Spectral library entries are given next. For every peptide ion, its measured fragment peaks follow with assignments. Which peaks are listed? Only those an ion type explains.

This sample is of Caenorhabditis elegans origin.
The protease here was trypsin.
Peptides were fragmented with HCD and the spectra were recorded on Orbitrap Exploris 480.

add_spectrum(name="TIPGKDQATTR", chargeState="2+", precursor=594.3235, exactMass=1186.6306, x=[155.080, 186.123, 187.143, 215.138, 283.175, 398.201, 410.217, 438.728, 448.248, 478.246, 478.740, 487.254, 543.797, 576.311, 585.799, 691.332, 819.431, 876.449, 973.503], h=[17, 16, 271, 46, 28, 24, 38, 44, 17, 26, 34, 999, 13, 48, 20, 61, 17, 56, 292], ann=["int. PG", "int. GK", "a2", "b2", "int. PGK", "int. PGKD", "y7^2", "y8^2", "y4", "y9-18^2", "y9-17^2", "y9^2", "y10^2", "y5", "precursor-17^2", "y6", "y7", "y8", "y9"])
Match confidence: 0.99

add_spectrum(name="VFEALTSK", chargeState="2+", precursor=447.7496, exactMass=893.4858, x=[120.080, 129.102, 130.085, 147.112, 173.091, 201.087, 219.148, 229.129, 234.143, 247.143, 249.122, 277.118, 314.171, 317.179, 335.191, 348.154, 398.213, 415.218, 461.235, 519.312, 630.348, 648.353, 795.420], h=[999, 314, 99, 189, 377, 151, 676, 42, 127, 207, 63, 87, 39, 26, 219, 61, 32, 38, 24, 259, 127, 539, 412], ann=["Imm-F", "y1-18", "y1-17", "y1", "int. EA-28", "int. EA", "a2", "b2-18", "y2", "b2", "int. FE-28", "int. FE", "int. EAL", "y3-18", "y3", "int. FEA", "y7^2", "int. EALT", "int. FEAL", "y5", "y6-18", "y6", "y7"])
Match confidence: 0.99

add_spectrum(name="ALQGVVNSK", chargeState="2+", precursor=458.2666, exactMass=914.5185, x=[129.102, 130.086, 147.112, 157.133, 158.092, 185.127, 186.086, 214.118, 234.144, 242.149, 285.155, 313.187, 331.161, 348.186, 357.199, 366.206, 370.207, 422.746, 430.225, 447.254, 546.322, 586.321, 603.343, 713.394, 714.375, 731.403], h=[128, 39, 74, 999, 30, 328, 35, 48, 144, 68, 43, 45, 60, 279, 439, 65, 22, 21, 26, 195, 75, 23, 612, 108, 361, 239], ann=["y1-18", "y1-17", "y1", "a2", "int. QG-28", "b2", "int. QG", "int. VN", "y2", "int. LQ", "int. QGV", "b3", "y3-17", "y3", "y7-18^2", "y7^2", "b4", "y8^2", "y4-17", "y4", "y5", "y6-17", "y6", "y7-18", "y7-17", "y7"])
Match confidence: 0.99

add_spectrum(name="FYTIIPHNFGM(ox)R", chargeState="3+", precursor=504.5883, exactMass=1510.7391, x=[120.080, 136.075, 175.119, 187.143, 197.128, 199.180, 207.122, 215.138, 227.173, 235.117, 237.122, 247.107, 265.118, 283.143, 311.138, 315.174, 328.224, 348.199, 357.176, 389.175, 394.170, 405.701, 437.700, 462.244, 494.243, 526.244, 601.308, 640.279, 713.343, 777.342, 810.397, 874.393, 987.486], h=[999, 604, 63, 247, 69, 48, 17, 493, 17, 73, 24, 44, 42, 445, 73, 22, 20, 17, 49, 160, 53, 133, 507, 51, 62, 25, 30, 97, 50, 43, 400, 374, 34], ann=["Imm-F", "Imm-Y", "y1", "int. TI-28", "int. TI-18", "int. II-28", "int. PH-28", "int. TI", "int. II", "int. PH", "int. YT-28", "int. YT-18", "int. YT", "a2", "b2", "y3-64", "int. TII", "int. IPH", "y6-64^2", "y6^2", "b3-18", "y7-64^2", "y7^2", "y4-64", "y8^2", "y4", "y10^2", "y5", "y6-64", "y6", "y7-64", "y7", "y8"])
Match confidence: 0.99